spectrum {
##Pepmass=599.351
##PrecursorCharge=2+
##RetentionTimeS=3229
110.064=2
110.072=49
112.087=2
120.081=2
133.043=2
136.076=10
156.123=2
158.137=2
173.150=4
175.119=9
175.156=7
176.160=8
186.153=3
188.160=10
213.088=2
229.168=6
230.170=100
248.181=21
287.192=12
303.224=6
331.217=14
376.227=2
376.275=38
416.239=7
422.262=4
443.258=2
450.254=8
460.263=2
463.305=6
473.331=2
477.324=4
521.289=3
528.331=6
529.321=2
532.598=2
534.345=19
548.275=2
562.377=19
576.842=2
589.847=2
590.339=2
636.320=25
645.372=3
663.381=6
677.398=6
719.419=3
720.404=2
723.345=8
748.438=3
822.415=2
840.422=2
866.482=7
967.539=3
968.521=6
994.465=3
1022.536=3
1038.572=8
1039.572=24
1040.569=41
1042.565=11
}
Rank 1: (tmt)-GYADSVK(tmt), probability 0.99
Mods: a TMT 6/10/11-plex tag on the N-terminus and a TMT 6/10/11-plex tag on K7 | Elemental formula: C48[13C]8H90N10[15N]2O16 | Calculated monoisotopic mass: 1196.6807 Da | Backbone bonds with an ion: 6 of 6 | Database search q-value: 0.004
Peaks accounted for:
136.076  immonium Y
230.170  whole tag
287.192  b1+
376.275  y1+
422.262  a2+
450.254  b2+
521.289  b3+
562.377  y3+
590.339  precursor-H2O++
636.320  b4+
677.398  y4+
723.345  b5+
748.438  y5+
822.415  b6+

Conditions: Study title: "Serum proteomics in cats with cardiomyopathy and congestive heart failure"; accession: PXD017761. The sample is from Felis catus. Sample conditions: material: serum. The proteins had been digested by trypsin. The instrument was Q Exactive.